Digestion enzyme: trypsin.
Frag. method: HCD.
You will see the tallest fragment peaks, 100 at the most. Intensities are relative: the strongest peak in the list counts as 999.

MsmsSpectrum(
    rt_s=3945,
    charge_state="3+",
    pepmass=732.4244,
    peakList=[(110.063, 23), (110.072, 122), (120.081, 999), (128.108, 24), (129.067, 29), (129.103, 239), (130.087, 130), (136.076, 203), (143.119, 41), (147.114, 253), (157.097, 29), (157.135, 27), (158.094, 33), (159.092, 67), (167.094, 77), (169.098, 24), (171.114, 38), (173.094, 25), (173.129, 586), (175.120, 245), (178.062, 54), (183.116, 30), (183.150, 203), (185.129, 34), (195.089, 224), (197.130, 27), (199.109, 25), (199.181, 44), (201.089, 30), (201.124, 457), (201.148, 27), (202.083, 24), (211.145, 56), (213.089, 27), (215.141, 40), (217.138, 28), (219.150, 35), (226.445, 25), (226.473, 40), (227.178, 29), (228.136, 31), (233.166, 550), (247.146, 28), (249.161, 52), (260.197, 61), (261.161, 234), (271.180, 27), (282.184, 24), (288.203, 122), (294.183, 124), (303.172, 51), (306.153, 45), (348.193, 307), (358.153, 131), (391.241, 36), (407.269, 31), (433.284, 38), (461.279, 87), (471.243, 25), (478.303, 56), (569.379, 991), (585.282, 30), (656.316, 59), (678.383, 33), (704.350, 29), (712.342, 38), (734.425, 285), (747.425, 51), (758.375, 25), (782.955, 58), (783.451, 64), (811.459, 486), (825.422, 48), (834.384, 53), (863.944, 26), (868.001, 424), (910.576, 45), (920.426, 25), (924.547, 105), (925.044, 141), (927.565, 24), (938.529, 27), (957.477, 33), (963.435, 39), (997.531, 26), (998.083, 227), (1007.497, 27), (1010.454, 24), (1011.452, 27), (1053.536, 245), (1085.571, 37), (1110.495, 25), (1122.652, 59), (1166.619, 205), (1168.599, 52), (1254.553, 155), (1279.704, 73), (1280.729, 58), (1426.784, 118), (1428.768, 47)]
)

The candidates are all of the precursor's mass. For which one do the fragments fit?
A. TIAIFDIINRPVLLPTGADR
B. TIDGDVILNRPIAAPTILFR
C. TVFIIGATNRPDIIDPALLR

C, TVFIIGATNRPDIIDPALLR. For the b and y ions, the match counts are 2 for A, 2 for B and 15 for C.

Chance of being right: 99%
Annotated peaks: y1 = 175.120 | y2 = 288.203 | y3(2+) = 201.148 | y5 = 569.379 | y8 = 910.576 | y10 = 1122.652 | y13(2+) = 747.425 | y14(2+) = 782.955 | y15(2+) = 811.459 | y16(2+) = 868.001 | y17(2+) = 924.547 | y18(2+) = 998.083 | b2 = 201.124 | b3 = 348.193 | b4 = 461.279 | y1-NH3 = 158.094 | y2-NH3 = 271.180 | a2 = 173.129 | a4 = 433.284 | int(GA) = 129.067 | int(IG-CO) = 143.119 | int(AL-CO) = 157.135 | int(PA) = 169.098 | int(IG) = 171.114 | int(AT) = 173.094 | int(AL) = 185.129 | int(II-CO) = 199.181 | int(PD) = 213.089 | int(VF-CO) = 219.150 | int(II) = 227.178 | int(FI-CO) = 233.166 | int(VF) = 247.146 | int(FI) = 261.161 | int(PAL) = 282.184 | immonium F = 120.081 | y14(2+) iso1 = 783.451 | y17(2+) iso1 = 925.044